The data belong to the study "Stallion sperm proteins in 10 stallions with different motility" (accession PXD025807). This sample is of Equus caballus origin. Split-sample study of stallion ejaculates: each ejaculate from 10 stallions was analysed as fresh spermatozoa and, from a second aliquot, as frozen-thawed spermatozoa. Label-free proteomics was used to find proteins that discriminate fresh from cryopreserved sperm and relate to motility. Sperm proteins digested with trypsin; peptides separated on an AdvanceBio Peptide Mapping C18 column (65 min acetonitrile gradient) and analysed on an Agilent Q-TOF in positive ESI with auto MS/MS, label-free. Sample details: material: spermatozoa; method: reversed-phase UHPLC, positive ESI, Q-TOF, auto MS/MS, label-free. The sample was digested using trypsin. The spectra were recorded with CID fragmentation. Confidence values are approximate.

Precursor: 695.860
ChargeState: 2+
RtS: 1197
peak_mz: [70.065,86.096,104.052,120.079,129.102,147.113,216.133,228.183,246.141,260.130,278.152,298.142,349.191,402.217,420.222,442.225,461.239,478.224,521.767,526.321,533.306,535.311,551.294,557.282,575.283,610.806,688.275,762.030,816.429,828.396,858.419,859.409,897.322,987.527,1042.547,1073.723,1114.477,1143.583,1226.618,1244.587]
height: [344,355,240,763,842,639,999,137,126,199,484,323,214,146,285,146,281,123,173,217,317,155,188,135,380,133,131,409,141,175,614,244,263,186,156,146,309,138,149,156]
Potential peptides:
#1 LGFSKPWPEAMK 99%
Modifications: none; Formula: C66H99N15O16S; Calculated monoisotopic mass: 1389.7115 Da; Residues whose order the peaks leave open: L1-G2, F3-K5, P6-W7
Peak annotations: [(70.065, "immonium P"), (86.096, "immonium L/I"), (104.052, "immonium M"), (120.079, "immonium F"), (129.102, "y1-H2O"), (147.113, "y1"), (216.133, "internal SK"), (278.152, "y2"), (349.191, "y3"), (420.222, "internal GFSK"), (478.224, "y4"), (521.767, "b9²⁺"), (533.306, "b5"), (557.282, "b10²⁺"), (575.283, "y5"), (610.806, "y10²⁺"), (816.429, "b7"), (858.419, "y7"), (1042.547, "b9"), (1226.618, "b11-H2O")]